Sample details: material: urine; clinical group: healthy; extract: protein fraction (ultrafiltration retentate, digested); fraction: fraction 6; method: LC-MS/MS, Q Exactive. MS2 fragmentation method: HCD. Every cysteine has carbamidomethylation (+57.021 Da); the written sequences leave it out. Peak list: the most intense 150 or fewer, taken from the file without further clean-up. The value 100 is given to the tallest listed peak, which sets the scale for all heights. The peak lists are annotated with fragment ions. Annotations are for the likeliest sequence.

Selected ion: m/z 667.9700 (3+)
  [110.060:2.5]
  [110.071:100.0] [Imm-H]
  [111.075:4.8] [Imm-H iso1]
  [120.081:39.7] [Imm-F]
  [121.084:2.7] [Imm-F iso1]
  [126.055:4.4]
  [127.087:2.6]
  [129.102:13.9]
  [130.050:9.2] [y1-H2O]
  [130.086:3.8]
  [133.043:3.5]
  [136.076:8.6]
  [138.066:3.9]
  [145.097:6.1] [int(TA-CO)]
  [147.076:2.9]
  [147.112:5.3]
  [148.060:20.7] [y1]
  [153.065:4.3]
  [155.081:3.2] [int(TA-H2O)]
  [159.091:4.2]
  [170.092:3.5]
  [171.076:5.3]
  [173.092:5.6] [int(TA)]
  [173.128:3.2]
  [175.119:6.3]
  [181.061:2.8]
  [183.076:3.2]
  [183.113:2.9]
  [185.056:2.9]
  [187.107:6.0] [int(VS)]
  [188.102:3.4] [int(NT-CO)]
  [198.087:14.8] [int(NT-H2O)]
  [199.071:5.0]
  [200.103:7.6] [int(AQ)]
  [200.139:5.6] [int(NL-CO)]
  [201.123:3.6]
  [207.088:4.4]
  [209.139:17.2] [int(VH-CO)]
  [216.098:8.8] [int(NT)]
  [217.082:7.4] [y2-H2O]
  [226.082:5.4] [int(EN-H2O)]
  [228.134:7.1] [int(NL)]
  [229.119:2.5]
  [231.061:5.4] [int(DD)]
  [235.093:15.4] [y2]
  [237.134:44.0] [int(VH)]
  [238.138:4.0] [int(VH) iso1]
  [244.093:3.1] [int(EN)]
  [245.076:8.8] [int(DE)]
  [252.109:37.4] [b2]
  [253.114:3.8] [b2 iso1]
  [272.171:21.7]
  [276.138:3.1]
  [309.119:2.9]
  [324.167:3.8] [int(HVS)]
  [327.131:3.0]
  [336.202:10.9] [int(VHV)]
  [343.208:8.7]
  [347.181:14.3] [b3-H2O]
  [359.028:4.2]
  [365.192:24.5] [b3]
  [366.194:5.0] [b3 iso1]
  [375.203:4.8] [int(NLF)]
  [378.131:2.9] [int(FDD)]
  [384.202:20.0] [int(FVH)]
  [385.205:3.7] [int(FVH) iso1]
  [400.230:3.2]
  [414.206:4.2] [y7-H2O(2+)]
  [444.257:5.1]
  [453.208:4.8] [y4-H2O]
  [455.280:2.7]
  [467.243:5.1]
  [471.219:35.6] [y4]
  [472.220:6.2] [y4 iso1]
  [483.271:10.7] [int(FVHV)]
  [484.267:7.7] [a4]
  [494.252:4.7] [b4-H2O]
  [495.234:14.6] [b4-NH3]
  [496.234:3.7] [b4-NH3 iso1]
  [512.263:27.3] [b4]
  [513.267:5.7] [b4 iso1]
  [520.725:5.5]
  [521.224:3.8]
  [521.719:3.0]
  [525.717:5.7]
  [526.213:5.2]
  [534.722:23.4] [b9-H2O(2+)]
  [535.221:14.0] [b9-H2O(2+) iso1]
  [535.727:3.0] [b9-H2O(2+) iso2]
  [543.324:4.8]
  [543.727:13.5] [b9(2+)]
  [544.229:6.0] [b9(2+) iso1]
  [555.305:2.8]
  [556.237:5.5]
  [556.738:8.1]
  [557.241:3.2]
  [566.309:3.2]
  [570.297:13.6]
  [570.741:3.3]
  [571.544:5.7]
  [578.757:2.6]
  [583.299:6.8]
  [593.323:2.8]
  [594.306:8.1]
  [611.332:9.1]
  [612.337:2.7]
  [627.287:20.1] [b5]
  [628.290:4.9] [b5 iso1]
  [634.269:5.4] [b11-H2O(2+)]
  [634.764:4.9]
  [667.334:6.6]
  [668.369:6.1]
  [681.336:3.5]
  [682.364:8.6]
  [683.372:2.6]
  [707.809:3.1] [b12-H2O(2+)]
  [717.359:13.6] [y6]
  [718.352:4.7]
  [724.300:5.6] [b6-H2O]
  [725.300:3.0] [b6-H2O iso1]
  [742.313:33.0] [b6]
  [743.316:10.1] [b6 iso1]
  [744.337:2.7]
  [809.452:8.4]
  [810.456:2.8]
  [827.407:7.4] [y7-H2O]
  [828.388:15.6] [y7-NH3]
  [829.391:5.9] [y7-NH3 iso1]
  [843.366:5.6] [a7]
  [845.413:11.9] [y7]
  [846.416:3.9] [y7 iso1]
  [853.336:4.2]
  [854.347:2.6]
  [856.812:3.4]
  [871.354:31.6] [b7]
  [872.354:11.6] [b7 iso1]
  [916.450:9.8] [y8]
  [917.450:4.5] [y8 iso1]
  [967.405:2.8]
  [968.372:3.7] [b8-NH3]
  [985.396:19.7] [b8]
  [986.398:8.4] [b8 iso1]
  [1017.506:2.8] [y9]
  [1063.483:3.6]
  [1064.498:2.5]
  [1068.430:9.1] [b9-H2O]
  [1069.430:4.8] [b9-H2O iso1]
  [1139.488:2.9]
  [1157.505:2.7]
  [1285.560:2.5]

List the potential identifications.
* HNLFDDENTAQFVHVSE, probability 99%

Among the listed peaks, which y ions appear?
y1, y2, y4, y6, y7, y8 and y9.

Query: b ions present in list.
b2, b3, b4, b5, b6, b7, b8 and b9.